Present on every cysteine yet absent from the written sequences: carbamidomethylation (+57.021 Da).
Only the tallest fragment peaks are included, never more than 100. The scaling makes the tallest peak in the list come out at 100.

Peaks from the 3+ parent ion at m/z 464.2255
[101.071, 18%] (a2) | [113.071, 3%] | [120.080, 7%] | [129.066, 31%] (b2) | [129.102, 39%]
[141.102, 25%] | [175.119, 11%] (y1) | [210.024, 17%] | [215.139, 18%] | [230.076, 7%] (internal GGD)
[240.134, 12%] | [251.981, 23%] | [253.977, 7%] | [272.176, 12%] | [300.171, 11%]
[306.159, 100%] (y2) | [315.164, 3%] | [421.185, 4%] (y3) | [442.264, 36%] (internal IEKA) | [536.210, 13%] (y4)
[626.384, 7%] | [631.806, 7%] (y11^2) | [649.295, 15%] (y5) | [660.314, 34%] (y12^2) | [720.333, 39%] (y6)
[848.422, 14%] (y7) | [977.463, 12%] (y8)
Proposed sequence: AGGDIEKAIDDMR
Match confidence: 99%
Mods: none; Precursor mass error: -0.8 ppm; Cleavages seen: 10 of 12; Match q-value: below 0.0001; Source protein: Elongation factor Ts (tsf, Q88MH9); Position in protein: 30-42; Residues whose order the peaks leave open: G3-I5

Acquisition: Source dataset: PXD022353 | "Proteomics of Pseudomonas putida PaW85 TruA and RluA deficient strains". The sample comes from Pseudomonas putida KT2440. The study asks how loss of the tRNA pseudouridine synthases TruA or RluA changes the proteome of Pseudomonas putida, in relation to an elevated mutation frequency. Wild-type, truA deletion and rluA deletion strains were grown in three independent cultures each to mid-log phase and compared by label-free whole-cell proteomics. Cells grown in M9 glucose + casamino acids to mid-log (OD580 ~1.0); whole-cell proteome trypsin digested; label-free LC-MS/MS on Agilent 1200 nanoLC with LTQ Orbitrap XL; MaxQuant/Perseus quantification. Proteins were subjected to digestion with trypsin. Instrument of acquisition: LTQ Orbitrap XL.